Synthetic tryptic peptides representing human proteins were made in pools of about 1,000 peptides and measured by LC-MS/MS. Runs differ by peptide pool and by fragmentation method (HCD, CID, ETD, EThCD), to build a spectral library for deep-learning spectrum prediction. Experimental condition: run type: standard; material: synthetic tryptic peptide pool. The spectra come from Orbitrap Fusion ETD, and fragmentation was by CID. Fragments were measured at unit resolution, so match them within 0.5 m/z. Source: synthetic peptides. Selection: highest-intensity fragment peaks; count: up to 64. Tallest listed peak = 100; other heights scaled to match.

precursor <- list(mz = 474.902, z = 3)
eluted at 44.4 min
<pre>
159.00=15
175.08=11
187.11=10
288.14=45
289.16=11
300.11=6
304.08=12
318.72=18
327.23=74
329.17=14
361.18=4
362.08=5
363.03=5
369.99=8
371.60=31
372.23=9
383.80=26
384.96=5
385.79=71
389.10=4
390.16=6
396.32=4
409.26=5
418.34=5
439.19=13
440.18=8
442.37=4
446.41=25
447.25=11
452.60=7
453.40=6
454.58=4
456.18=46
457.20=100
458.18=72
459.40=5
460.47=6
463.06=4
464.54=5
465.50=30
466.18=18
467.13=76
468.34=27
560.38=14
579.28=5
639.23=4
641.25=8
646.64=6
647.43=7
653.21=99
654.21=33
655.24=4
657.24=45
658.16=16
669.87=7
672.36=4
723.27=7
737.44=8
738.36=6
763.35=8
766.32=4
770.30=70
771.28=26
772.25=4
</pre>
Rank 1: HFVSWLWYER
Assignment confidence: 0.98
Runners-up: none
Mods: none; Chemical formula: C71H91N17O15; Calculated mass: 1421.6881 Da; Backbone bonds with an ion: 5 of 9
Peak assignments: y1 +R (175.08), y2 +E (304.08), y3 +Y (467.13), y4 +W (653.21), y4^2 (327.23), y5 +L (766.32), y5^2 (383.80), b5 (657.24), b5^2 (329.17), b6 +L (770.30), b6^2 (385.79), b8^2 +WY (560.38), b5-H2O (639.23), imm. W (159.00), y4 13C (654.21), b5 13C (658.16), b6 13C (771.28)